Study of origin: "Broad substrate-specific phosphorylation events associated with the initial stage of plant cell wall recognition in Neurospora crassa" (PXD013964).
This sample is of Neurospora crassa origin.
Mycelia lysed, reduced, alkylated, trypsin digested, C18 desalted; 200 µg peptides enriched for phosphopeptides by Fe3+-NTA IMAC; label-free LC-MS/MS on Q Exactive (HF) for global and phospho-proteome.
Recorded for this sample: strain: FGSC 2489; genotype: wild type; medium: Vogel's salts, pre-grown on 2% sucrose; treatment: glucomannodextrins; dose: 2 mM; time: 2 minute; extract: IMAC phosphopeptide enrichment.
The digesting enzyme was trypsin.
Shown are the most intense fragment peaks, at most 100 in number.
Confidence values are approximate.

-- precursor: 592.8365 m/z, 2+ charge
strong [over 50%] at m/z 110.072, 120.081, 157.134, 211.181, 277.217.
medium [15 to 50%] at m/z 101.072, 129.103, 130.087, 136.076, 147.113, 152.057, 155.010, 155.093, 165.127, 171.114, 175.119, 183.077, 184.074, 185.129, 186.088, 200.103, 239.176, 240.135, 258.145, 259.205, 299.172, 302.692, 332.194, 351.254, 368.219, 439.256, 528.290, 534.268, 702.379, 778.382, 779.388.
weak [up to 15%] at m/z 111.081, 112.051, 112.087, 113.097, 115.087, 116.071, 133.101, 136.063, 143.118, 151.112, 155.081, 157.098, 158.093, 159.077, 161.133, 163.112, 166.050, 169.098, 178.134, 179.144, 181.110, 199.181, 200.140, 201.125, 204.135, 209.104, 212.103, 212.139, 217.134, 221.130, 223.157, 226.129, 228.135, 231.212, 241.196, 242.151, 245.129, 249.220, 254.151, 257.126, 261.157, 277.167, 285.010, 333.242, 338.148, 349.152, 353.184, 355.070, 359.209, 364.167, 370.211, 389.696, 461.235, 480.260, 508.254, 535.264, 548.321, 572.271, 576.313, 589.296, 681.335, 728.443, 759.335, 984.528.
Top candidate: AIANIIQEAGGK
Reliability: probable, 90%
Mods: none; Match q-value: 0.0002; Source protein: Prohibitin (NCU03310, Q7SEN4); Location: 276-287; Order not shown by the fragments: A1-I2, A3-N4
Assignments: 101.072 immonium Q, 129.103 y1-H2O, 130.087 y1-NH3, 147.113 y1, 157.134 a2, 185.129 b2, 204.135 y2, 261.157 y3, 332.194 y4, 353.184 b4-NH3, 370.211 b4, 461.235 y5, 572.271 y6-NH3, 589.296 y6, 702.379 y7